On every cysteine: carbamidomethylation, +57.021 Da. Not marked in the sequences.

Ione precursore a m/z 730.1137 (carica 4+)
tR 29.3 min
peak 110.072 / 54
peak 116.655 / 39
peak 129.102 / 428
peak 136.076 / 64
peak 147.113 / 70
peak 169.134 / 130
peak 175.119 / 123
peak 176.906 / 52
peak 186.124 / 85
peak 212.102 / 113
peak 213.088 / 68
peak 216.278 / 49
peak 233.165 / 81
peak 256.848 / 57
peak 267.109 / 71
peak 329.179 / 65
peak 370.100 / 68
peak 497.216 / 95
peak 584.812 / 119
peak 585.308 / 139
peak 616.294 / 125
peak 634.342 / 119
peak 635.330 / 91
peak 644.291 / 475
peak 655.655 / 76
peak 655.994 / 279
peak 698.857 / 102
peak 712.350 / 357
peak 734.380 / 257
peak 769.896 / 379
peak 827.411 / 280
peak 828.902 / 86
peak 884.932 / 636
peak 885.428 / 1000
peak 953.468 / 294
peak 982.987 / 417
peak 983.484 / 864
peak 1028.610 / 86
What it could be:
  GKPN(deam)IGQEQPVDDAAEVPQREPEKER, probability 40%
  GKPNIGQ(deam)EQPVDDAAEVPQREPEKER, probability 25%
  GKPNIGQEQ(deam)PVDDAAEVPQREPEKER, probability 25%
The doubt is over which residue is modified.
From protein: Protein OS-9 (OS9, Q13438); Position in protein: 379-404; Organism: Homo sapiens; Measured neutral mass: 2916.426 Da
Annotated peaks under the best match:
peak 110.072 / 54 (?)
peak 116.655 / 39 (?)
peak 129.102 / 428 (?)
peak 136.076 / 64 (?)
peak 147.113 / 70 (?)
peak 169.134 / 130 (?)
peak 175.119 / 123 (y1+)
peak 176.906 / 52 (?)
peak 186.124 / 85 (b2+)
peak 212.102 / 113 (?)
peak 213.088 / 68 (?)
peak 216.278 / 49 (?)
peak 233.165 / 81 (?)
peak 256.848 / 57 (?)
peak 267.109 / 71 (?)
peak 329.179 / 65 (?)
peak 370.100 / 68 (?)
peak 497.216 / 95 (?)
peak 584.812 / 119 (y9++)
peak 585.308 / 139 (?)
peak 616.294 / 125 (?)
peak 634.342 / 119 (y10++)
peak 635.330 / 91 (?)
peak 644.291 / 475 (?)
peak 655.655 / 76 (y17+++)
peak 655.994 / 279 (?)
peak 698.857 / 102 (y11++)
peak 712.350 / 357 (?)
peak 734.380 / 257 (y12++)
peak 769.896 / 379 (y13++)
peak 827.411 / 280 (y14++)
peak 828.902 / 86 (?)
peak 884.932 / 636 (y15++)
peak 885.428 / 1000 (y15++ isotope)
peak 953.468 / 294 (b9+)
peak 982.987 / 417 (y17++)
peak 983.484 / 864 (y17++ isotope)
peak 1028.610 / 86 (?)

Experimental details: The biological material was derived from Homo sapiens. Proteolysis was carried out with trypsin. Tandem mass spectra were obtained by HCD.